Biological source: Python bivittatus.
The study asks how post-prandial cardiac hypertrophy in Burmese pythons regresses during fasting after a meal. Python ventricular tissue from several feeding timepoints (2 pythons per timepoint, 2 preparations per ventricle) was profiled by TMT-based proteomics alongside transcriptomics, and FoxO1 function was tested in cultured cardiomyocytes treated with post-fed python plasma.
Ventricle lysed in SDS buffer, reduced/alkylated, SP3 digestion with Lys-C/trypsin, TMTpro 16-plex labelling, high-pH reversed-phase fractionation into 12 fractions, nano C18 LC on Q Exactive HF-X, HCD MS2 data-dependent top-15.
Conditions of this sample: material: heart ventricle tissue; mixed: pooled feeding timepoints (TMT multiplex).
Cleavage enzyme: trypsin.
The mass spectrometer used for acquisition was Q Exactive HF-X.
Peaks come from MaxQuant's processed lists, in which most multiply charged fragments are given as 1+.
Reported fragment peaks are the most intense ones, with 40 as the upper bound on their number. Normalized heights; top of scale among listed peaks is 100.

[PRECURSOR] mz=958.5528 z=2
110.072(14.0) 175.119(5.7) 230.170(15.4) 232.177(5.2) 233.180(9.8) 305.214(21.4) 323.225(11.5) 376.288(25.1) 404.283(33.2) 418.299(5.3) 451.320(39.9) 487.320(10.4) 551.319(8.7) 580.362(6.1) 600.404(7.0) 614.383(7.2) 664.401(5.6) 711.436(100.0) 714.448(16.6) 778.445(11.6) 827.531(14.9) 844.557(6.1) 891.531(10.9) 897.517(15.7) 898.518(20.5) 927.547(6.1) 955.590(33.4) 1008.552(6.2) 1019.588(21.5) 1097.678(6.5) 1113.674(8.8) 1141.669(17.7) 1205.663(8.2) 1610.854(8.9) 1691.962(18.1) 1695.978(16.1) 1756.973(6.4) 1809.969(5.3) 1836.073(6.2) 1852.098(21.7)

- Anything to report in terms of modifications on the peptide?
  Yes, record a TMTpro tag on the N-terminus, oxidation on M2 and a TMTpro tag on K10.

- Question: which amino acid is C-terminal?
  The residue is lysine (K).

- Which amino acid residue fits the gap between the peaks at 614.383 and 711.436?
  The difference is 97.053, which corresponds to proline (P), residue mass 97.053.

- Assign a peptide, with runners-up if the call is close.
  - [TMTpro]-VM[Oxidation]LNLQWPYK[TMTpro], probability 0.99

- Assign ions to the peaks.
    305.214 intact tag
  376.288 a1
  404.283 b1
  451.320 y1
  487.320 b2-CH4SO
  551.319 b2
  600.404 b3-CH4SO
  614.383 y2
  664.401 b3
  711.436 y3
  714.448 b4-CH4SO
  778.445 b4
  827.531 b5-CH4SO
  891.531 b5
  897.517 y4
  955.590 b6-CH4SO
  1008.552 y5-NH3
  1019.588 b6
  1141.669 b7-CH4SO
  1205.663 b7

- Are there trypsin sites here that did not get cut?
  None were missed.

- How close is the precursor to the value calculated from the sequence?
  The theoretical m/z is 958.5516, which gives an error of +1.2 ppm.

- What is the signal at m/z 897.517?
  The identity of the m/z 897.517 peak is y4: the last 4 residues (WPYK), charge 1+.

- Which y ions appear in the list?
  y1, y2, y3 and y4.